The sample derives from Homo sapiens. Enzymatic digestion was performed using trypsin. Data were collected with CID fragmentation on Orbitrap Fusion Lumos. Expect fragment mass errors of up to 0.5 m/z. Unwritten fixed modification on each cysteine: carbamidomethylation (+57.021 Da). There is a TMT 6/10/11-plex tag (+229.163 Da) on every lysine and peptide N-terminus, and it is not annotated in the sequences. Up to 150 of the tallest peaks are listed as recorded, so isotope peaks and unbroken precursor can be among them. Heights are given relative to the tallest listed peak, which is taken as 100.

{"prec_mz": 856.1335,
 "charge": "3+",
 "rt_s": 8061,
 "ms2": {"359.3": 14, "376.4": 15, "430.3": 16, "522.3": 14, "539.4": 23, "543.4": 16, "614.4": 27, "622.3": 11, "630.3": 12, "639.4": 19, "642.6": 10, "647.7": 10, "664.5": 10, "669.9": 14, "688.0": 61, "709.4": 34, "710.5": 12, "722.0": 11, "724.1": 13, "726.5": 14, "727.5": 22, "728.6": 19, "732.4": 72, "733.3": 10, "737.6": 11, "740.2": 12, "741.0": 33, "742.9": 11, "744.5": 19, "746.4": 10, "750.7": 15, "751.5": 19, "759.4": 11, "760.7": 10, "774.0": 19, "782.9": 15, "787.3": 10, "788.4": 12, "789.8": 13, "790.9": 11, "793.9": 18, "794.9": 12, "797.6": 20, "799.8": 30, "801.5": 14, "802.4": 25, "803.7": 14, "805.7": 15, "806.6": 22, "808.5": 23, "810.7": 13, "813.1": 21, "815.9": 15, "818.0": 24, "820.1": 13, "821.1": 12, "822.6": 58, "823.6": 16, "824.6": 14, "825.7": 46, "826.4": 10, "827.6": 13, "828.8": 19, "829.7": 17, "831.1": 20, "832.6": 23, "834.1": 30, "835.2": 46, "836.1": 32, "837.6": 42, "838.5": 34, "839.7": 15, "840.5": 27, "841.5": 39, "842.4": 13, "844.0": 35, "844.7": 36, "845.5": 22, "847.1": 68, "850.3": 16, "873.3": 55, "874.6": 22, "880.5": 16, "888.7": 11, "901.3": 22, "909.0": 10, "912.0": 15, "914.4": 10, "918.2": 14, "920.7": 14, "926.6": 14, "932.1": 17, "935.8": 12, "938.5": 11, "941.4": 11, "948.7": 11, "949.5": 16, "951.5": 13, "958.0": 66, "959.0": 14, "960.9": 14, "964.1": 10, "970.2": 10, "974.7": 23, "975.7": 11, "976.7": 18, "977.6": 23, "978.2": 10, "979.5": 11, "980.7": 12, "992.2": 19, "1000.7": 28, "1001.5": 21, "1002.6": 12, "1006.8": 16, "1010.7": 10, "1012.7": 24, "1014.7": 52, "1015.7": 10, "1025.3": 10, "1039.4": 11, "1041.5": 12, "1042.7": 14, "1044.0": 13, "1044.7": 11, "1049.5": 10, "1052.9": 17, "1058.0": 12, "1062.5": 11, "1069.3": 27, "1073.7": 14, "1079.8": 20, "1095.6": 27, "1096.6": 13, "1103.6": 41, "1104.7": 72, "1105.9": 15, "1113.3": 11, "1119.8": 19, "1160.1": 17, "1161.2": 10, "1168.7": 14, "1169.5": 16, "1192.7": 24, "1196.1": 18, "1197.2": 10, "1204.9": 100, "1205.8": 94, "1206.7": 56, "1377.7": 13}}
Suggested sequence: EALALCTDRDLQEIGIPLGPR (prob. 0.99)
PTMs: only the fixed ones | Matched intensity: 28% | Bond coverage: 15 of 20 | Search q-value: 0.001 | Protein: Triacylglycerol hydrolase DDHD2 (DDHD2, O94830) | Protein's organism: Homo sapiens | Observed mass: 2565.379 Da | Order taken from the database: T7-D8, R9-D10, P17-L18, G19-R21
Annotated peaks: b1 = 359.3; b2 = 430.3; y5 = 539.4; b3 = 543.4; b4 = 614.4; b10^2 = 688.0; y7 = 709.4; y7 M+1 = 710.5; b5 = 727.5; y13^2 = 732.4; b11^2 = 744.5; b12^2 = 808.5; y8 = 822.6; y8 M+1 = 823.6; y15^2 = 840.5; b13^2 = 873.3; y16^2 or b14-H2O^2 = 920.7; y9 = 951.5; b15^2 = 958.0; y18^2 = 1012.7; b16^2 = 1014.7; y19^2 = 1069.3; y10 = 1079.8; b8 = 1103.6; y20^2 = 1104.7; b18^2 = 1119.8; y11 = 1192.7